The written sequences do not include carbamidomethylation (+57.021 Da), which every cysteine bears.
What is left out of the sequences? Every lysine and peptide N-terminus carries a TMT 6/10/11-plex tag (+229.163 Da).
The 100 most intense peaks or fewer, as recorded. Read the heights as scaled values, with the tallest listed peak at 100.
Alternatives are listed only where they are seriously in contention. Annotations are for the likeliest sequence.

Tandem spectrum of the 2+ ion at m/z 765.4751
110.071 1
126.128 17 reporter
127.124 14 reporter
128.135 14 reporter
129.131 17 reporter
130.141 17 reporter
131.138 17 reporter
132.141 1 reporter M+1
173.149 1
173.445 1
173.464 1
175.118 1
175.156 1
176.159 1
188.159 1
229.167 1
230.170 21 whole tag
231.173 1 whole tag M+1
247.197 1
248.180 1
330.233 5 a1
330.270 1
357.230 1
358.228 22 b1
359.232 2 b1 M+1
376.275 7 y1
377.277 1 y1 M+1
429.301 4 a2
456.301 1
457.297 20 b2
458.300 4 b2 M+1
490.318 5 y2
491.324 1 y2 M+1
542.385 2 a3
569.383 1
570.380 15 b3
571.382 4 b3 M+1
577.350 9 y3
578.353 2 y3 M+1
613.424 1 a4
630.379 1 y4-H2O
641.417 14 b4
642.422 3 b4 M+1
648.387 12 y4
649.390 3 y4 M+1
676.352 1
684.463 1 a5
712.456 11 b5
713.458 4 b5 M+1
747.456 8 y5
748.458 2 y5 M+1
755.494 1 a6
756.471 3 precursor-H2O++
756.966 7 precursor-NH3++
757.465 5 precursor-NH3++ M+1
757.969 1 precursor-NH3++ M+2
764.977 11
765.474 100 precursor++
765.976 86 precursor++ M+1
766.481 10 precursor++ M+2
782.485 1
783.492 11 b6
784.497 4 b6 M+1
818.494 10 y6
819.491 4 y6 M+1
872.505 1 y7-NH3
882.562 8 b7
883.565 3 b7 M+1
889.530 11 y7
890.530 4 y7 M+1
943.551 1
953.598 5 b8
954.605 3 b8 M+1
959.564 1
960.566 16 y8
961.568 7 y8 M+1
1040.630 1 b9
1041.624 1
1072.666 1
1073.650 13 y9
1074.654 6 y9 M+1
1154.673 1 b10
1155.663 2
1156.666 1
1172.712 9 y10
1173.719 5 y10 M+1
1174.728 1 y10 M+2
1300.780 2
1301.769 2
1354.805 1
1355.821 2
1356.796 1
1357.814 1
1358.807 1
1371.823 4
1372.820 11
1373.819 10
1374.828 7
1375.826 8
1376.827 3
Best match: QVIAAAVASNK
Confidence: high, 99%
Lower-ranked matches: -
PTMs: only the fixed ones; Matched intensity: 88%; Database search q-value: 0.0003; Protein: OVARIAN TUMOR DOMAIN-containing deubiquitinating enzyme 2 (OTU2, Q9LPT6); Residues: 37-47; Organism: Arabidopsis thaliana

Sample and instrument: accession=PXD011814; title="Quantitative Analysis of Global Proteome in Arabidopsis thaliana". Taxon: Arabidopsis thaliana. The sample: material: seedling. Proteins were digested with trypsin. Spectra were acquired by HCD fragmentation; the instrument was Q Exactive.